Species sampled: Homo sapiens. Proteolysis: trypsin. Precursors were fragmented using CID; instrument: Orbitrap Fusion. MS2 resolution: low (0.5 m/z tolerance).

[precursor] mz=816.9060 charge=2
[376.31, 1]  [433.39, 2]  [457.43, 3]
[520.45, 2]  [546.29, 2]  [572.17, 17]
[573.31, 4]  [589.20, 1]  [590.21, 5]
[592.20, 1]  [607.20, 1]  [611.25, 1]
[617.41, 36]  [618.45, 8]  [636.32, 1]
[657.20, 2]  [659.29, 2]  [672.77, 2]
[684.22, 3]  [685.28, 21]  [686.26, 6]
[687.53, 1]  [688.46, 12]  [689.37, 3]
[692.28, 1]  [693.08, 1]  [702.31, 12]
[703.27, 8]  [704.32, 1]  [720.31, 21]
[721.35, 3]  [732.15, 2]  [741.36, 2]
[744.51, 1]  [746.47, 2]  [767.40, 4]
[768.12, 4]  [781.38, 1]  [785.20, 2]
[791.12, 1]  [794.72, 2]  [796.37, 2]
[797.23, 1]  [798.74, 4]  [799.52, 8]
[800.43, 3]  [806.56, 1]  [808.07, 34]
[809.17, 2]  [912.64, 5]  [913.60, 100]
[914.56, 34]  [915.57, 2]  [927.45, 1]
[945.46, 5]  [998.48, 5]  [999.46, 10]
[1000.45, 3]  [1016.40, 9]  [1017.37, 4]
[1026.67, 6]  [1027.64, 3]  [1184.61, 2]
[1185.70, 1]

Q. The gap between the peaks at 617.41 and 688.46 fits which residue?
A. The step is 71.05; alanine (A) has residue mass 71.04 and matches it.

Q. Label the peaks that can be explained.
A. 617.41 -> y4, 688.46 -> y5 +A, 913.60 -> y7 +PQ, 457.43 -> y7^2, 1026.67 -> y8 +L, 720.31 -> b6, 945.46 -> b8 +PQ, 1016.40 -> b9 +A, 799.52 -> y6-NH3, 590.21 -> b5-NH3, 702.31 -> b6-H2O, 998.48 -> b9-H2O, 999.46 -> b9-NH3, 808.07 -> parent-H2O^2, 618.45 -> y4 isotope, 689.37 -> y5 isotope, 721.35 -> b6 isotope, 914.56 -> y7 isotope, 1000.45 -> b9-NH3 isotope, 1017.37 -> b9 isotope, 1027.64 -> y8 isotope

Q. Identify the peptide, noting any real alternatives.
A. QC(+57.02)C(+57.02)GTLPQAPSGK(+229.16)
Probability: 99%